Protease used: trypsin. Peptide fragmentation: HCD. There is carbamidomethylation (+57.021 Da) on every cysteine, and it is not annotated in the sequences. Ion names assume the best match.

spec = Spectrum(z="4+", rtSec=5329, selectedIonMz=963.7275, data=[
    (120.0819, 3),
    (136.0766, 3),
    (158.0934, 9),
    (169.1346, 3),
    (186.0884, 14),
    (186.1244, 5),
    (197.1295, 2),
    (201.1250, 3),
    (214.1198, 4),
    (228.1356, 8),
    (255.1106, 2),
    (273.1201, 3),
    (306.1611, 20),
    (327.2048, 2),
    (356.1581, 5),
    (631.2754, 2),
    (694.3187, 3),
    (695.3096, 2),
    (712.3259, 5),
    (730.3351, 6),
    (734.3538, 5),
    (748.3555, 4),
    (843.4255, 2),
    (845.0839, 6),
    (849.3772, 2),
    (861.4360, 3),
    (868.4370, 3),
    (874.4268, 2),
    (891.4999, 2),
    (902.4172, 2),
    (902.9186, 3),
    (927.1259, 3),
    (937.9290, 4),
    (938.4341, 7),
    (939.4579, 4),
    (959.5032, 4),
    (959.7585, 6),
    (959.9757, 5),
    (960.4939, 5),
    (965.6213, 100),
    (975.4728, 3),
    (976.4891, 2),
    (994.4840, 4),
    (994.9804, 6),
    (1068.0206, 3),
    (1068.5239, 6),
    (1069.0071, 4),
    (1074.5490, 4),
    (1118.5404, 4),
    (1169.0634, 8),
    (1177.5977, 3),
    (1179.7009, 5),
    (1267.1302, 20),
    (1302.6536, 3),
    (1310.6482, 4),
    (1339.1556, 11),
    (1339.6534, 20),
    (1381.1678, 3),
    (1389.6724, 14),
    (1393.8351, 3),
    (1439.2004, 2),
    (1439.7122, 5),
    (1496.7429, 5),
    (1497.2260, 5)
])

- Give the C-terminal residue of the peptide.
  It is arginine (R).

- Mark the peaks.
  306.16  y(2)
734.35  y(6)
849.38  y(7)
1177.60  y(10)
902.42  y(16)++
937.93  y(17)++
994.48  y(18)++
1068.02  y(19)++
1118.54  y(20)++
1169.06  y(21)++
1267.13  y(23)++
845.08  y(23)+++
1310.65  y(24)++
1339.16  y(25)++
1389.67  y(26)++
1439.20  y(27)++
1068.52  y(30)+++
186.09  b(2)
273.12  b(3)
748.36  b(8)
861.44  b(9)
975.47  b(10)
1074.55  b(11)
1381.17  y(26)-NH3++
255.11  b(3)-H2O
356.16  b(4)-H2O
631.28  b(7)-H2O
730.34  b(8)-H2O
843.43  b(9)-H2O
158.09  a(2)
169.13  int. PV-CO
186.12  int. NV-CO
197.13  int. PV
201.13  int. VT
214.12  int. NV
228.14  int. IN
327.20  int. VIN
120.08  imm F
902.92  y(16)++ isotope
938.43  y(17)++ isotope
994.98  y(18)++ isotope
1339.65  y(25)++ isotope
1439.71  y(27)++ isotope

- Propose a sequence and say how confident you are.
  1. NASTSTSVINVTGSPVTTFLAASTHDDKSLDEAIDMR, near certain, 99%

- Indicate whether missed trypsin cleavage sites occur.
  1 (after K28).

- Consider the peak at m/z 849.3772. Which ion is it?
  That peak, m/z 849.3772, is y(7): the last 7 residues (DEAIDMR), charge 1+.